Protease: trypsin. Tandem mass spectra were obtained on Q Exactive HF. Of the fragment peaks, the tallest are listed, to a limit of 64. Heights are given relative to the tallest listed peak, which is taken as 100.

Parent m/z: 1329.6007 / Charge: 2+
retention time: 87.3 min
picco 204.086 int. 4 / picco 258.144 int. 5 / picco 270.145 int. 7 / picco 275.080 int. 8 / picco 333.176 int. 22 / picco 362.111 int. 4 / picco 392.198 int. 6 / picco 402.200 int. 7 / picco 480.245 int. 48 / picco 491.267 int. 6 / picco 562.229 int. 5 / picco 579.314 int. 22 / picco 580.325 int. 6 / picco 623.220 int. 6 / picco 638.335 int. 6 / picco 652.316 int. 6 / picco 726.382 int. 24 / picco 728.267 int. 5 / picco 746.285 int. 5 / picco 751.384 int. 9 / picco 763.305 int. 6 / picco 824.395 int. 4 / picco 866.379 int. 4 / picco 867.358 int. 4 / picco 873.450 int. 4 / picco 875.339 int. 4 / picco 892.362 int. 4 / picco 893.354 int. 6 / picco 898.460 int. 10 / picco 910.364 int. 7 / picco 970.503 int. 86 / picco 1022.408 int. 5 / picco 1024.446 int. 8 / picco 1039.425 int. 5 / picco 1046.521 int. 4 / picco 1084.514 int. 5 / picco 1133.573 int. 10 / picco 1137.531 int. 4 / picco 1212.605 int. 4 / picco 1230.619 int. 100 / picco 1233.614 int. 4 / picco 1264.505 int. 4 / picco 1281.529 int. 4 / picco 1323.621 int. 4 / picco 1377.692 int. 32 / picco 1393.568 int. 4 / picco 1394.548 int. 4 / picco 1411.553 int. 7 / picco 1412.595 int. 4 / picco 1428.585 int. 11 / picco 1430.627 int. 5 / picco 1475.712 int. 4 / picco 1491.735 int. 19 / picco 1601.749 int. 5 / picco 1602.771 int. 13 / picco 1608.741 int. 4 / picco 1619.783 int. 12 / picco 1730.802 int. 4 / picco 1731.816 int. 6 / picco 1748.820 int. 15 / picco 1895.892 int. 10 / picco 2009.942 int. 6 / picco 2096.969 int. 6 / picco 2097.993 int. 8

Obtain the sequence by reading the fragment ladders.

The precursor at m/z 1329.6007, charge 2+, has a neutral mass of 2657.187 Da.

The y-ion series, read from the C-terminus, with a start of 19.018 (water plus a proton):
y ion 333.176: +314.158 = possibly K + W
y ion 480.245: +147.069 = F
y ion 579.314: +99.069 = V
y ion 726.382: +147.068 = F
y ion 873.450: +147.068 = F
y ion 970.503: +97.053 = P
y ion 1133.573: +163.070 = Y
y ion 1230.619: +97.046 = P
y ion 1377.692: +147.073 = F
y ion 1491.735: +114.043 = N
y ion 1619.783: +128.048 = Q
y ion 1748.820: +129.037 = E
y ion 1895.892: +147.072 = F
y ion 2009.942: +114.050 = N
y ion 2096.969: +87.027 = S
Delta (MH+ - last y): 561.23 = residues left unassigned

b series, read from the N-terminus, starting from a proton (1.007):
b ion 402.200: +401.193 = residues left unassigned
b ion 562.229: +160.029 = C(+57.02)
b ion 763.305: +201.076 = possibly N + S
b ion 910.364: +147.059 = F
b ion 1039.425: +129.061 = E
b ion 1281.529: +242.104 = possibly N + Q
b ion 1428.585: +147.056 = F

So far the sequence reads <gap 401.193>C[Carbamidomethyl]SNFEQNFPYPFFVF<gap 314.158>, with masses in place of the unread parts.

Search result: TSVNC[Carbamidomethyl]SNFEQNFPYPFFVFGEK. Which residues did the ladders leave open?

Gap 401.193 -> TSVN (401.191)
Gap 314.158 -> GEK (314.159)
Its calculated mass is 2657.190 Da, and the precursor gives 2657.187.

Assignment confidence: confident
Fragment matches: 258.144 (y2-H2O), 270.145 (b3-H2O), 275.080 (internal-NC[Carbamidomethyl]), 333.176 (y3), 362.111 (internal-NC[Carbamidomethyl]S), 392.198 (internal-PFF), 402.200 (b4), 480.245 (y4), 491.267 (internal-PFFV), 562.229 (b5), 579.314 (y5), 638.335 (internal-PFFVF), 652.316 (internal-PYPFF), 726.382 (y6), 746.285 (b7-NH3), 751.384 (internal-PYPFFV), 763.305 (b7), 873.450 (y7), 892.362 (b8-H2O), 893.354 (b8-NH3), 910.364 (b8), 970.503 (y8), 1039.425 (b9), 1133.573 (y9), 1212.605 (y10-H2O), 1230.619 (y10), 1264.505 (b11-NH3), 1281.529 (b11), 1377.692 (y11), 1411.553 (b12-NH3), 1428.585 (b12), 1491.735 (y12), 1602.771 (y13-NH3), 1619.783 (y13), 1730.802 (y14-H2O), 1731.816 (y14-NH3), 1748.820 (y14), 1895.892 (y15), 2009.942 (y16), 2096.969 (y17)